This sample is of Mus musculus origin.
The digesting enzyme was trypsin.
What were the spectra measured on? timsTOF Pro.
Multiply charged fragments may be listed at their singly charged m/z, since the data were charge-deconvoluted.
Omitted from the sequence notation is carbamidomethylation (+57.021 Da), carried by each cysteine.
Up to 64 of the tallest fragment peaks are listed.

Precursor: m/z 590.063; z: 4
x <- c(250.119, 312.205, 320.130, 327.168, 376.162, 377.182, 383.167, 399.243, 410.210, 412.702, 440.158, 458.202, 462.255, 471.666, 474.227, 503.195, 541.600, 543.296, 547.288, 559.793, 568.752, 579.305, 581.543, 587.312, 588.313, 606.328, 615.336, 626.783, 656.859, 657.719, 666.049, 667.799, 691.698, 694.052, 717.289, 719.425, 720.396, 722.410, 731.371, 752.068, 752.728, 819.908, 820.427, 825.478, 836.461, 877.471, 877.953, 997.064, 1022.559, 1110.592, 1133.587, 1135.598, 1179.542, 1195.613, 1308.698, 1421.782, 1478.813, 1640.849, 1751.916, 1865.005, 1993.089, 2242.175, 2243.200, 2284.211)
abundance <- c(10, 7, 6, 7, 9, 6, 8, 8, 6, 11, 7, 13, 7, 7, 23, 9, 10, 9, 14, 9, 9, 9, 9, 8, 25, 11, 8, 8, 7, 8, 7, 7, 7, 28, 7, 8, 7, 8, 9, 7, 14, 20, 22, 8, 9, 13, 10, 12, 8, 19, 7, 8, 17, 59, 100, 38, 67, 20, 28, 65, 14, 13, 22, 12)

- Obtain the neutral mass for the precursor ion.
  Taking the proton mass 1.00728 off the m/z and then multiplying by 4 gives 2356.223 Da.

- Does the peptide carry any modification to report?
  Modifications to report: none.

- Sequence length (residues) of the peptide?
  Length: 20 residues.

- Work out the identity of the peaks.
  y4 = 474.23; y5 +I = 587.31; y10 = 1195.61; y11 +L = 1308.70; y12 +L = 1421.78; y13 +G = 1478.81; y14^2+ +C = 819.91; y15 +L = 1751.92; y16 +L = 1865.01; y17 +K = 1993.09; y17^2+ = 997.06; y18^3+ +S = 694.05; y19 +Y = 2243.20; b5 = 606.33; y7-NH3 = 820.43; b5-H2O = 588.31; b15-NH3^2+ = 877.47; a2 = 250.12

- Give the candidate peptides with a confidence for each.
  NYSKLLCGLLSDRLHISPDR
Confidence in the match: almost certain

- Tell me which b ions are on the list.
  b5.

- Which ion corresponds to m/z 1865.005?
  m/z 1865.005, ion y16, the last 16 residues (LLCGLLSDRLHISPDR), charge 1+.

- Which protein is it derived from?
  Macrophage migration inhibitory factor (Mif, P34884), residues 75 to 94.